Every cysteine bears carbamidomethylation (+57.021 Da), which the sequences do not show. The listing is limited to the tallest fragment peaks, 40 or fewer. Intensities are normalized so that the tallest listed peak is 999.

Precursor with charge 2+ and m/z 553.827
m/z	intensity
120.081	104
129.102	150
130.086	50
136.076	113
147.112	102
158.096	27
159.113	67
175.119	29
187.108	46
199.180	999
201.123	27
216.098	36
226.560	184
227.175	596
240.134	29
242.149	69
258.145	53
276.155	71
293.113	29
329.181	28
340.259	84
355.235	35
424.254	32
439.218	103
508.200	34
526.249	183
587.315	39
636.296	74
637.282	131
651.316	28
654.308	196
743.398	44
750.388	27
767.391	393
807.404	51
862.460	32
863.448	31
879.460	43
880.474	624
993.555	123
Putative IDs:
- LLLLQSYEK (confidence 0.99)
Mods: none
Cleavages seen: 8 of 8
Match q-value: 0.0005
Protein match: Reverse gyrase (rgy, A0ABX5QV74)
Location: 132-140
Ions assigned: [(129.102, "y1-H2O"), (130.086, "y1-NH3"), (136.076, "Y immonium"), (147.112, "y1"), (199.180, "a2"), (216.098, "int QS"), (227.175, "b2"), (242.149, "int LQ"), (258.145, "y2-H2O"), (276.155, "y2"), (293.113, "int YE"), (329.181, "int LQS"), (340.259, "b3"), (355.235, "int LLQ"), (439.218, "y3"), (508.200, "int QSYE"), (526.249, "y4"), (636.296, "y5-H2O"), (637.282, "y5-NH3"), (654.308, "y5"), (767.391, "y6"), (862.460, "y7-H2O"), (863.448, "y7-NH3"), (880.474, "y7"), (993.555, "y8")]

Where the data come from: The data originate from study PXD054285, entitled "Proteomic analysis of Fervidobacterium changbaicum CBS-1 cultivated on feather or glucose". Biological source: Fervidobacterium changbaicum. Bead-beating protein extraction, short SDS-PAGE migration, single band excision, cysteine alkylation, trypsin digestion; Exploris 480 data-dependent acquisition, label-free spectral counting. Protein cleavage by trypsin. The instrument used was Orbitrap Exploris 480.